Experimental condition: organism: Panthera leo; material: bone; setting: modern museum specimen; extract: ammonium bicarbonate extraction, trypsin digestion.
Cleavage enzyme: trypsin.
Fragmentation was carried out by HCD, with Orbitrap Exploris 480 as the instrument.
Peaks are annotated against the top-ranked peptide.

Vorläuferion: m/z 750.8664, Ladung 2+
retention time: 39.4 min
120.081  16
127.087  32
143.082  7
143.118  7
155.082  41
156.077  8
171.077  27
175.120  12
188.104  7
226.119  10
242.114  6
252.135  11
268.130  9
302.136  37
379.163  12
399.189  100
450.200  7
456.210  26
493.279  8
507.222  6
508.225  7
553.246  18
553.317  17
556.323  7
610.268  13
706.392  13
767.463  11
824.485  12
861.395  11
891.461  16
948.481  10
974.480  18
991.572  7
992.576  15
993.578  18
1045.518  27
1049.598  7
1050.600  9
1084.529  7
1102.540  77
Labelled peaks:
y3 302.136
y4 399.189
y5 456.210
y10 891.461
y11 948.481
b2 155.082
b3 268.130
b6 553.246
b7 610.268
b10 861.395
b11 974.480
b12 1045.518
b13 1102.540
b13-18 1084.529
a2 127.087
int P[+15.9949]G-28 143.082
int P[+15.9949]G 171.077
int AGP 226.119
int GPP 252.135
int PPGLAG 493.279
Potential peptides:
1. GPP[+15.9949]GPMGPPGLAGPPGE (prob. 0.80)
2. GP[+15.9949]PGPMGPPGLAGPPGE (prob. 0.10)
3. GPPGPM[+15.9949]GPPGLAGPPGE (prob. 0.05)
4. GPPGP[+15.9949]MGPPGLAGPPGE (prob. 0.05)